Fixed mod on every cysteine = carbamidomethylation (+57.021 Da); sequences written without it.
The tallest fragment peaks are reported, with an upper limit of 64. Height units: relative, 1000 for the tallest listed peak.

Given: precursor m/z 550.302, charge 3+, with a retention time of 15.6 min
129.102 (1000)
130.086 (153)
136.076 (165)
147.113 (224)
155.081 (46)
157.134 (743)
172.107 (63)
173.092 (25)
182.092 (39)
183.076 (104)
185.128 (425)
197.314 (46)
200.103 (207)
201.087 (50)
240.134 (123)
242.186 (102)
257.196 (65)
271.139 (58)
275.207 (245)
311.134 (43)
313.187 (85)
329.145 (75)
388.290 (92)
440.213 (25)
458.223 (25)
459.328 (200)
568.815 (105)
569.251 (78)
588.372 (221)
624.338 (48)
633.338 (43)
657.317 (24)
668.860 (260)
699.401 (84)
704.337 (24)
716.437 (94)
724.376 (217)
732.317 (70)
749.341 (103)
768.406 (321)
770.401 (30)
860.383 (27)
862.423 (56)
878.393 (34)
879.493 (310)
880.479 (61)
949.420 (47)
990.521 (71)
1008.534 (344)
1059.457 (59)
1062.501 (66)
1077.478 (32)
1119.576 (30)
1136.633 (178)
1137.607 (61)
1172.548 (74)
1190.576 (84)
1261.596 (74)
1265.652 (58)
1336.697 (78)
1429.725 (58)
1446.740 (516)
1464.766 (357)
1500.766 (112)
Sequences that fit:
  LAQAEKEYQEALKK | 99%
Mods: none; Formula: C73H121N19O24; Calculated mass: 1647.8832 Da; Backbone bonds with an ion: 13 of 13; Source protein: Nuclear segregation protein (SMACR_01685, A0A8S9A1Y0); Location: 28-41; Species: Sordaria macrospora
Annotation: 129.102: y1-18, 157.134: a2, 1446.740: y12-18, 185.128: b2, 1464.766: y12, 1008.534: y8, 768.406: y13^2, 879.493: y7, 668.860: y11^2, 275.207: y2, 147.113: y1, 588.372: y5, 724.376: y12-17^2, 200.103: int AQ, 459.328: y4, 1136.633: y9, 136.076: Y immonium, 130.086: y1-17, 568.815: y9^2, 183.076: int AE-18, 242.186: int LK, 716.437: y6, 388.290: y3, 313.187: b3, 699.401: y6-17, 1190.576: b10, 1336.697: y11, 329.145: int QAE, 1172.548: b10-18, 1261.596: b11, 990.521: y8-18, 257.196: y2-18, 172.107: int AQ-28, 271.139: int AQA, 1265.652: y10, 201.087: int AE, 624.338: b6-17, 311.134: int QAE-18, 633.338: y10^2, 770.401: b7, 458.223: int AEKE, 173.092: int AE-28

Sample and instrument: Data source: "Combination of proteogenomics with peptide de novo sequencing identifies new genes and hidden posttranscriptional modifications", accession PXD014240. The specimen is from Sordaria macrospora. Digestion protease: trypsin.